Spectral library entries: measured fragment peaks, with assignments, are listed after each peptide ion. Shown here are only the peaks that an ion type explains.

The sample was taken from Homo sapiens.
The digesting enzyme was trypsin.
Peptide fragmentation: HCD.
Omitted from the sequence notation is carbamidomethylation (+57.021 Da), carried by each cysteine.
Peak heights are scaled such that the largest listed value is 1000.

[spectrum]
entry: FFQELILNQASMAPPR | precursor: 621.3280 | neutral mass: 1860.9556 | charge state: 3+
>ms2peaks
* 658.334	1000 y6
* 120.081	833 imm F
* 369.225	641 y3
* 440.262	501 y4
* 729.371	465 y7
* 571.302	386 y5
* 665.329	355 b5
* 267.149	301 a2
* 778.416	279 b6
* 101.071	240 imm Q
* 352.198	171 y3-NH3
* 552.243	162 b4
* 228.134	158 int LN
* 243.109	133 int NQ
* 175.120	132 y1
* 199.180	131 int LI-CO
* 104.053	129 imm M
* 295.144	116 b2
* 258.109	100 int QE
* 637.333	98 a5
* 891.494	94 b7
* 227.176	93 int LI
* 371.192	86 int QEL
* 971.474	85 y9
* 423.203	79 b3
* 356.194	78 int LNQ
* 420.214	70 y8-H2O²⁺
Confidence in the match: almost certain

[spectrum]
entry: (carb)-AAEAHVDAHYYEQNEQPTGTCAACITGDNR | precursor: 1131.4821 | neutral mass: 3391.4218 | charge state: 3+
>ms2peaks
* 1493.647	1000 y14
* 289.162	644 y2
* 562.259	310 y5
* 1137.479	297 y10
* 906.412	272 y8
* 945.419	234 b9
* 675.342	224 y6
* 835.374	221 y7
* 747.330	220 y14²⁺
* 977.450	213 y9
* 461.210	198 y4
* 886.373	198 b15²⁺
* 1295.544	189 y12
* 808.364	182 b8
* 1396.595	176 y13
* 473.212	172 b9²⁺
* 737.327	153 b7
* 523.227	153 b5
* 764.831	148 b13²⁺
* 554.746	147 b10²⁺
* 700.800	145 b12²⁺
* 372.152	142 int EQN
* 186.087	139 b2
* 877.863	137 b15-NH3²⁺
* 802.359	123 y15-H2O²⁺
* 821.853	121 b14²⁺
* 1108.493	119 b10
* 622.294	97 b6
* 1604.686	96 y15-NH3
* 315.130	94 b3
* 136.076	93 imm Y
* 175.119	92 y1
* 386.167	90 b4
* 636.276	86 b11²⁺
* 950.409	85 b16²⁺
Confidence in the match: almost certain

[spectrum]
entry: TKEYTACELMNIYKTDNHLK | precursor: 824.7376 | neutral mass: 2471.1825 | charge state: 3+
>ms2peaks
* 129.103	1000 y1-H2O
* 110.072	426 imm H
* 230.150	400 b2
* 819.390	305 precursor-NH3³⁺ isotope
* 1122.027	282 y18²⁺
* 1058.007	272 y17²⁺ isotope
* 359.193	264 b3
* 1018.539	224 y8
* 1057.509	189 y17²⁺
* 819.056	166 precursor-NH3³⁺
* 975.974	162 y16²⁺
* 147.113	148 y1
* 727.371	139 y6
* 1113.524	138 y18-NH3²⁺
* 1245.660	130 y10
* 925.446	126 y15²⁺
* 136.076	123 imm Y
* 511.299	107 y4
* 855.457	86 y7
* 1096.509	81 b9
* 341.182	80 b3-H2O
* 212.140	77 b2-H2O
Confidence in the match: almost certain